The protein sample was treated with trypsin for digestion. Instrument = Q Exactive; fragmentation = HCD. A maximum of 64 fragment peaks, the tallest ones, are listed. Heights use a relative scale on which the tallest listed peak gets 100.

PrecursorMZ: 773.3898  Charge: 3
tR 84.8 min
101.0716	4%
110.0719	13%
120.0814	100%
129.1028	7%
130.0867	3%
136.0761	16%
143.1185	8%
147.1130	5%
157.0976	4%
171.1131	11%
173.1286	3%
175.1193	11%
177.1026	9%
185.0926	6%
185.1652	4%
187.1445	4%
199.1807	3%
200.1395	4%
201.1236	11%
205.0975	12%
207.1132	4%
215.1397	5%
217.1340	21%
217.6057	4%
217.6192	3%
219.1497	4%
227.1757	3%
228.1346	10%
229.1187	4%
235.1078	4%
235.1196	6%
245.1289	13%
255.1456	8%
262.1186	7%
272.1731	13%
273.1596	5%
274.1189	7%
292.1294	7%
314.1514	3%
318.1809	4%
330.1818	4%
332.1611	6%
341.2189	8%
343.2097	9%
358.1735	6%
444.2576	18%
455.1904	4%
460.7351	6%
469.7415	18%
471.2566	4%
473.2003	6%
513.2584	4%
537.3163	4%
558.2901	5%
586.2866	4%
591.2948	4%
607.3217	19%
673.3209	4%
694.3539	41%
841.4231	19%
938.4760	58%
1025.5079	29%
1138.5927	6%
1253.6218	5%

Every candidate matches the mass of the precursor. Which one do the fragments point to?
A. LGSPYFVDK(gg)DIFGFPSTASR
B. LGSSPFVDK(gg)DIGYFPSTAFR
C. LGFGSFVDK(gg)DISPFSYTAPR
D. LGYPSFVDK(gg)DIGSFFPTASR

Best fit: C

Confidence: 0.99
Explained peaks:
Imm-F	120.08
Imm-Y	136.08
a2	143.12
int SP-28	157.10
b2	171.11
int IS-28	173.13
y1	175.12
int GF-28	177.10
int SP	185.09
int IS	201.12
int GF	205.10
int SF-28	207.11
int PF-28	217.13
int DI	229.12
int SF	235.11
int PF	245.13
y2-17	255.15
int GFG	262.12
y2	272.17
int FGS-18	274.12
int FGS	292.13
int SPF-18	314.15
b3	318.18
int SPF	332.16
y3	343.21
int DK(gg)	358.17
y4	444.26
y8-18^2	460.74
y8^2	469.74
int K(gg)DI	471.26
int DK(gg)D	473.20
y9^2	513.26
int K(gg)DIS	558.29
int DK(gg)DI	586.29
b6-18	591.29
y5	607.32
y6	694.35
y7	841.42
y8	938.48
y9	1025.51
y10	1138.59
y11	1253.62